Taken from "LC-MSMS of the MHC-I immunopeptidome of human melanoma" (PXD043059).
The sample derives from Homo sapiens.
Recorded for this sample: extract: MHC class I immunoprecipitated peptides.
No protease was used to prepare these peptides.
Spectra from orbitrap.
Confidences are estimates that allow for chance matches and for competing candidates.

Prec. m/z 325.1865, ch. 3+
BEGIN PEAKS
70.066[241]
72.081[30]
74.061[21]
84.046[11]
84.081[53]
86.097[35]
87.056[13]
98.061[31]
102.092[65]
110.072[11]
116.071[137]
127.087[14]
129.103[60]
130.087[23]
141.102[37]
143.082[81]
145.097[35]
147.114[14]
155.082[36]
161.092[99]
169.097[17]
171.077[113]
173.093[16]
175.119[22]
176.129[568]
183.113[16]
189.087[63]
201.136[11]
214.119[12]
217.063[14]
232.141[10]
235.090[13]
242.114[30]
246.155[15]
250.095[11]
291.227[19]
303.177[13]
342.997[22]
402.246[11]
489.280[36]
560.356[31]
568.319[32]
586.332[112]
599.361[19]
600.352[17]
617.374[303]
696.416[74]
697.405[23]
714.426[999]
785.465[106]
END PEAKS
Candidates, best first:
- STAPGGRLSK (0.99)
Precursor mass error: +2.5 ppm | Cleavages seen: 5 of 9 | Protein's organism: Homo sapiens | Neutral mass: 972.538 Da | Order not fixed by the main ion series: S1-T2, G6-S9
Marked peaks:
BEGIN PEAKS
70.066[241] = immonium P
72.081[30] = n/a
74.061[21] = y(1)²⁺
84.046[11] = n/a
84.081[53] = immonium K-NH3
86.097[35] = immonium L/I
87.056[13] = n/a
98.061[31] = n/a
102.092[65] = n/a
110.072[11] = n/a
116.071[137] = n/a
127.087[14] = internal PG-CO
129.103[60] = y(1)-H2O
130.087[23] = y(1)-NH3
141.102[37] = internal AP-CO
143.082[81] = n/a
145.097[35] = internal TA-CO
147.114[14] = y(1)
155.082[36] = internal PG
161.092[99] = a(2)
169.097[17] = internal AP
171.077[113] = b(2)-H2O
173.093[16] = internal TA
175.119[22] = n/a
176.129[568] = n/a
183.113[16] = n/a
189.087[63] = b(2)
201.136[11] = n/a
214.119[12] = n/a
217.063[14] = n/a
232.141[10] = n/a
235.090[13] = n/a
242.114[30] = b(3)-H2O
246.155[15] = n/a
250.095[11] = n/a
291.227[19] = n/a
303.177[13] = n/a
342.997[22] = n/a
402.246[11] = n/a
489.280[36] = n/a
560.356[31] = y(5)
568.319[32] = internal PGGRLS
586.332[112] = n/a
599.361[19] = y(6)-H2O
600.352[17] = y(6)-NH3
617.374[303] = y(6)
696.416[74] = y(7)-H2O
697.405[23] = y(7)-NH3
714.426[999] = y(7)
785.465[106] = y(8)
END PEAKS